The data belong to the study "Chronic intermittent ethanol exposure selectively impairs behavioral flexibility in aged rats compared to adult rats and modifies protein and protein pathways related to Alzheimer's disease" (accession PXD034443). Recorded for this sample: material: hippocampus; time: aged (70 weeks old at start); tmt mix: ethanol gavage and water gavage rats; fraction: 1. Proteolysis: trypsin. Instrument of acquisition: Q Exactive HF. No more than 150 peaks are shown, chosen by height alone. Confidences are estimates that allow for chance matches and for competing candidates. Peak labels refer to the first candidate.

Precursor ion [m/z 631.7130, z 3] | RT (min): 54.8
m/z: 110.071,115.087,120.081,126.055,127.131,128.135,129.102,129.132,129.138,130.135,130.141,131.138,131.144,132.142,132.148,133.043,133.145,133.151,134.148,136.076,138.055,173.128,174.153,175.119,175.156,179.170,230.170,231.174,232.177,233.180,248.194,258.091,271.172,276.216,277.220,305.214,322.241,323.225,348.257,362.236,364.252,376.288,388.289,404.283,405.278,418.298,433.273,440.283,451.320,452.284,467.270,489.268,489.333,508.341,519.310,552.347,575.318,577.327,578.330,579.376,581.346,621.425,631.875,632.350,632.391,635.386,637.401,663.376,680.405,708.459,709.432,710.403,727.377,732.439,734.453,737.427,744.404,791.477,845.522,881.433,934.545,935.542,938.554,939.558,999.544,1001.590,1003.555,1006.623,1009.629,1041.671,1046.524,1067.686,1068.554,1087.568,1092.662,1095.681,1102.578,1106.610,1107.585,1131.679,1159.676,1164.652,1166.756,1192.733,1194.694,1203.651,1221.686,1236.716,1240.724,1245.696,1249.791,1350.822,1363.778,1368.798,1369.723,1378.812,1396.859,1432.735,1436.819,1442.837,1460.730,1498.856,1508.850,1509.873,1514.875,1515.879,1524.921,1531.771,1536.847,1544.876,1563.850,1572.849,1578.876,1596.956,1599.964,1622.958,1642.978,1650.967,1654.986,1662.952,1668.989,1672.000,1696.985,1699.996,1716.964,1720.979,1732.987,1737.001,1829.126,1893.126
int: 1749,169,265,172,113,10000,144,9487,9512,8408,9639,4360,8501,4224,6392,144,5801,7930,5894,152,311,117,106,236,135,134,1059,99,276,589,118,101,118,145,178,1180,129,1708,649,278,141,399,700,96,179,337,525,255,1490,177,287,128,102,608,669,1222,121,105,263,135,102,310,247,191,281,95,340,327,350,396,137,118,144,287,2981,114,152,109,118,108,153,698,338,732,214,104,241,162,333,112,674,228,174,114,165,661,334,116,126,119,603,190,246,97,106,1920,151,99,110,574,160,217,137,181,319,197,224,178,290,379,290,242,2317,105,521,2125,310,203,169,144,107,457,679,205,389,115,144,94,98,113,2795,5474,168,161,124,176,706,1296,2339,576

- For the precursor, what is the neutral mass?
  1892.117 Da, the result of (m/z minus 1.00728) times 3.

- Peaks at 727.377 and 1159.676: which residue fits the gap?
  Measured gap 432.299 versus residue mass 432.302: a match to lysine (K) with a TMTpro tag.

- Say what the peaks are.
  Imm-F at 120.081; reporter ion at 127.131; reporter ion at 128.135; reporter ion at 129.132; reporter ion at 129.138; reporter ion at 130.135; reporter ion at 130.141; reporter ion at 131.138; reporter ion at 131.144; reporter ion at 132.142; reporter ion at 132.148; reporter ion at 133.145; reporter ion at 133.151; reporter ion at 134.148; intact tag at 305.214; b1 at 362.236; a2 at 405.278; b2 at 433.273; y1 at 451.320; a3 at 552.347; y2 at 637.401; b4-64 at 663.376; b4 at 727.377; y3 at 734.453; b5-64 at 1095.681; a5 at 1131.679; b5 at 1159.676; y4 at 1166.756; b6-64 at 1192.733; y5-64 at 1249.791; b7-64 at 1378.812; y6-64 at 1396.859; y7-17 at 1514.875; precursor at 1893.126

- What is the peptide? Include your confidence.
  [TMTpro]-GAFM[Oxidation]K[TMTpro]PWK[TMTpro] (high, 99%)

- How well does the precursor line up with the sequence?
  Error in ppm: +0.4 (calculated m/z 631.7127).

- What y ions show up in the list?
  y1, y2, y3 and y4.